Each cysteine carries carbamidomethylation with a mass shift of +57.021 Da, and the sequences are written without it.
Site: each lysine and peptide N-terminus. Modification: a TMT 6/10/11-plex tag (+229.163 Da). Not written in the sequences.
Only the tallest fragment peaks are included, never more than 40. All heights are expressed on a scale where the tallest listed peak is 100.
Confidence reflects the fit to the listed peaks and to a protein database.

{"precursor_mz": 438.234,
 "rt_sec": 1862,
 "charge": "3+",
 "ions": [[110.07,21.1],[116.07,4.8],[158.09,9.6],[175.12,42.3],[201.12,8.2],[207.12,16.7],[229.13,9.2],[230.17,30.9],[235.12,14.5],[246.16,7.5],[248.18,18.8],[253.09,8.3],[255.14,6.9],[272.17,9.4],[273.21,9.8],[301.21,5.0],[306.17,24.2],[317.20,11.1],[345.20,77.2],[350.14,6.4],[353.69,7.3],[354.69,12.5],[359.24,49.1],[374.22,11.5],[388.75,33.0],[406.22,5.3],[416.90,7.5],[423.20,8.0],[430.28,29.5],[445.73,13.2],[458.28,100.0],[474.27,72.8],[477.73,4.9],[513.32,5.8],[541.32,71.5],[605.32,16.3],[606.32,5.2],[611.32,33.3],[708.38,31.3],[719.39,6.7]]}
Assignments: 175.12 y1; 246.16 y2; 359.24 y3; 474.27 y4; 611.32 y5; 306.17 y5++; 708.38 y6; 354.69 y6++; 345.20 b1; 458.28 b2; 605.32 b3; 477.73 b6++; 158.09 y1-NH3; 229.13 y2-NH3; 541.32 b3-CH4SO; 317.20 a1; 430.28 a2; 416.90 precursor-CH4SO+++; 207.12 internal PH-CO; 235.12 internal PH; 253.09 internal HD; 350.14 internal PHD; 110.07 imm(H); 230.17 tag ion
Proposed peptide: DLM[Oxidation]PHDLAR (confidence 99%)
Modified residues: oxidation on M3; Calculated mass: 1311.6808 Da; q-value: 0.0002; Neutral mass: 1311.680 Da

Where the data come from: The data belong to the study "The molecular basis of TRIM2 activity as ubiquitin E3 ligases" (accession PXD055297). Species listed for the study: Homo sapiens and Mus musculus. Sample details: method: TMT isobaric labelling, high pH reversed-phase fractionation, nanoLC-MS/MS DDA; fraction: fraction 7. Protein digestion was performed with trypsin. Dissociation method: HCD.